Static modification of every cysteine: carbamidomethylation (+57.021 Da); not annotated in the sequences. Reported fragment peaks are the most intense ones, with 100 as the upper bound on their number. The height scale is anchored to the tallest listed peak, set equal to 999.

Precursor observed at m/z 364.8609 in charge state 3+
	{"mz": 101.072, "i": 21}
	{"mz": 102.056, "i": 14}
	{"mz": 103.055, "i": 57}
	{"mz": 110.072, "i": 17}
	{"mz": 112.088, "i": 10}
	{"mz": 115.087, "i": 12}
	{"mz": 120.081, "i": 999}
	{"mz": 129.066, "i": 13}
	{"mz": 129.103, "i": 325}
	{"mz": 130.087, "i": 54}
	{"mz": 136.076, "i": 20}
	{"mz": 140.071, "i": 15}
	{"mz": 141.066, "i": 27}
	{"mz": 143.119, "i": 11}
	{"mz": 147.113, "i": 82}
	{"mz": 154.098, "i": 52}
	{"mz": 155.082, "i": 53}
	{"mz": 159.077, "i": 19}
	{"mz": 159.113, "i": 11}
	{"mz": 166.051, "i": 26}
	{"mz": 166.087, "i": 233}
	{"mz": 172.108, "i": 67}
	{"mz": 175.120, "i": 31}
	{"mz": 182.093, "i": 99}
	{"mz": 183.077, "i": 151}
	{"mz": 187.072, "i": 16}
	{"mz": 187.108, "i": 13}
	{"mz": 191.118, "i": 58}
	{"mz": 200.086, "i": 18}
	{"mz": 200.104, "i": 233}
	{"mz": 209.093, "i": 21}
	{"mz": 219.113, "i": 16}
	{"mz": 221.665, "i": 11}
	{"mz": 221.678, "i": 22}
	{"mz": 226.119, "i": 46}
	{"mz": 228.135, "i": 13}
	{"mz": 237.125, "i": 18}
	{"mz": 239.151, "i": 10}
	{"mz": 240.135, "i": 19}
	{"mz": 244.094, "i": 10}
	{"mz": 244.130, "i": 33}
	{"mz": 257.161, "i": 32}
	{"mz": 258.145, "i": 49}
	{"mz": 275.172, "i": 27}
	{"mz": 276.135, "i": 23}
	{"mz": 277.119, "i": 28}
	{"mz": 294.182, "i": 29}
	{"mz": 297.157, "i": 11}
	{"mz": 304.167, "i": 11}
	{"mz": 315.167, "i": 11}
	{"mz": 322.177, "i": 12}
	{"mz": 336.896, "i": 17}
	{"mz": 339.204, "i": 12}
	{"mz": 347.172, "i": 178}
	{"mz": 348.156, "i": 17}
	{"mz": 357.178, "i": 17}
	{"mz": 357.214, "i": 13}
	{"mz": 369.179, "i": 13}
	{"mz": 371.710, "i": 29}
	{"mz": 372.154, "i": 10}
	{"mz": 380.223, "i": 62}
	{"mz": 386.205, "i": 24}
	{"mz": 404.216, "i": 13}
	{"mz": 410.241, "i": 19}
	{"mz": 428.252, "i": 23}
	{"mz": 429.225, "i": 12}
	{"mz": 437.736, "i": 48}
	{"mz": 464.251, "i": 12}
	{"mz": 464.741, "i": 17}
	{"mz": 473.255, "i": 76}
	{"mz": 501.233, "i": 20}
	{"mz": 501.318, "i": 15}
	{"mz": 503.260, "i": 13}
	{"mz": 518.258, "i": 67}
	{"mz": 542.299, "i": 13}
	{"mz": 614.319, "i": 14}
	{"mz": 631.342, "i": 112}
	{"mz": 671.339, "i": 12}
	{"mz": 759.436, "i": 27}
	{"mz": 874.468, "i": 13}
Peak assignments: 147.113 [y1 +K], 275.172 [y2 +Q], 404.216 [y3 +E], 518.258 [y4 +N], 631.342 [y5 +L], 759.436 [y6 +K], 380.223 [y6++], 874.468 [y7 +D], 437.736 [y7++], 473.255 [y8++ +A], 219.113 [b2 +FA], 129.103 [y1-H2O], 130.087 [y1-NH3], 257.161 [y2-H2O], 258.145 [y2-NH3], 386.205 [y3-H2O], 501.233 [y4-NH3], 614.319 [y5-NH3], 371.710 [y6-NH3++], 429.225 [y7-NH3++], 464.251 [y8-H2O++], 464.741 [y8-NH3++], 191.118 [a2], 159.077 [internal AD-CO], 187.072 [internal AD], 228.135 [internal LN], 244.094 [internal NE], 244.130 [internal DK], 315.167 [internal ADK], 357.178 [internal LNE], 357.214 [internal DKL], 372.154 [internal NEQ], 428.252 [internal ADKL], 101.072 [Q immonium], 102.056 [E immonium], 120.081 [F immonium]
Best candidate: FADKLNEQK (secure)
Mods: none
Chemical formula: C48H77N13O16
Calculated monoisotopic mass: 1091.5611 Da
Matched intensity: 58%
Protein: ATP synthase peripheral stalk subunit b, mitochondrial (ATP5PB, P24539)
Species: Homo sapiens
Precursor neutral mass: 1091.561 Da
Residues the ladder does not order: none

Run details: Sample origin: Homo sapiens. Sample conditions: material: bladder tissue; method: LC-MS/MS, Q Exactive HF. Fragmentation by HCD.